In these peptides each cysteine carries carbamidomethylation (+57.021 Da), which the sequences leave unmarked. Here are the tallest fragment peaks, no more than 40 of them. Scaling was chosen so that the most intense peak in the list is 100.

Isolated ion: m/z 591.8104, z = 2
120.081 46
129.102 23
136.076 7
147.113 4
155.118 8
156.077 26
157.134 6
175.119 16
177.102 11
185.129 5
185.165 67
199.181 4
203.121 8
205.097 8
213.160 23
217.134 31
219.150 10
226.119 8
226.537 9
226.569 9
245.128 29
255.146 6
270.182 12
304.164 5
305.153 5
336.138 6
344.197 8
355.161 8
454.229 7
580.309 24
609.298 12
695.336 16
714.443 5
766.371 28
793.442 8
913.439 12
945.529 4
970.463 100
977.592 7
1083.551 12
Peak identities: 120.08 -> immonium F; 136.08 -> immonium Y; 175.12 -> y1; 177.10 -> int GF-28; 185.17 -> a2; 205.10 -> int GF; 213.16 -> b2; 270.18 -> b3; 304.16 -> y2; 580.31 -> y4; 695.34 -> y5; 766.37 -> b7; 913.44 -> y7; 970.46 -> y8; 1083.55 -> y9
Putative peptide: VLGFADYIER, 0.99
Mods: none; Formula: C55H83N13O16; Calculated mass: 1181.6081 Da; Precursor mass error: -1.5 ppm; Share of listed intensity explained: 60%; Bond coverage: 8 of 9; Residues the ladder does not order: F4-A5

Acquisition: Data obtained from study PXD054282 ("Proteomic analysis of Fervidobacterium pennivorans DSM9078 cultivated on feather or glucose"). This sample is of Fervidobacterium pennivorans DSM 9078 origin. The sample: strain: DSM 9078; genome: CP003260. The protease used was trypsin. The instrument in this experiment was Orbitrap Exploris 480.